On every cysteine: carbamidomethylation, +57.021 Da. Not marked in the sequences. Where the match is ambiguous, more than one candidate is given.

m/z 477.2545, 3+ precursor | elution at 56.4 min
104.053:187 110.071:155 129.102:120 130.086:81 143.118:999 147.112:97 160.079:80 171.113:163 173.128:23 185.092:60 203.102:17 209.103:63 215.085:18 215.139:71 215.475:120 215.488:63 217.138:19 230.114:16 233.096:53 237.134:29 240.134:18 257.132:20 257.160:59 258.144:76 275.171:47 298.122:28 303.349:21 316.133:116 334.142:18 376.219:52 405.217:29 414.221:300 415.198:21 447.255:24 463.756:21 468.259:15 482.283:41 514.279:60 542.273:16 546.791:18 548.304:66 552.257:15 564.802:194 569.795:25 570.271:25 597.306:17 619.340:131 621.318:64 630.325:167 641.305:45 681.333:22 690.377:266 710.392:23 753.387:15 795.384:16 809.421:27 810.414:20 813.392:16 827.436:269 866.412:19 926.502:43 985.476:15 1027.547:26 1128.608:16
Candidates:
1) GLMTTVHAATATQK [very strong, 99%]
Modified residues: none | Elemental formula: C60H104N18O20S | Theoretical neutral mass: 1428.7395 Da | Precursor error: +1.5 ppm | Intensity explained: 83% | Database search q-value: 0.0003 | Order taken from the database: G1-L2
Peak annotations:
immonium M: 104.053
immonium H: 110.071
y1-H2O: 129.102
y1-NH3: 130.086
a2: 143.118
y1: 147.112
b2: 171.113
internal-TT-H2O: 185.092
internal-TT: 203.102
internal-HA: 209.103
internal-MT-H2O: 215.085
internal-TQ: 230.114
internal-MT: 233.096
internal-VH: 237.134
y2-H2O: 257.160
y2-NH3: 258.144
y2: 275.171
internal-MTT-H2O: 316.133
internal-MTT: 334.142
y3: 376.219
y8-H2O++: 405.217
y8++: 414.221
y4: 447.255
y9++: 463.756
y10++: 514.279
y5: 548.304
y11++: 564.802
y6: 619.340
y12-H2O++: 621.318
y12++: 630.325
y7: 690.377
y8-H2O: 809.421
y8-NH3: 810.414
y8: 827.436
y9: 926.502
y10: 1027.547
y11: 1128.608

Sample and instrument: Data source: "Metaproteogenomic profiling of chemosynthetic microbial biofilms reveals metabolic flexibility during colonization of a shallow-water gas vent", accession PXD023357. Sample details: organism: microbial mat metagenome (Epsilon- and Gammaproteobacteria); material: filamentous microbial biofilm; setting: shallow-water marine gas vent, about 3 m depth; extract: total protein, Laemmli buffer and urea, in-gel trypsin digest; method: label-free nanoLC-MS/MS, C18, Q Exactive HF, data-dependent acquisition. Protease used: trypsin.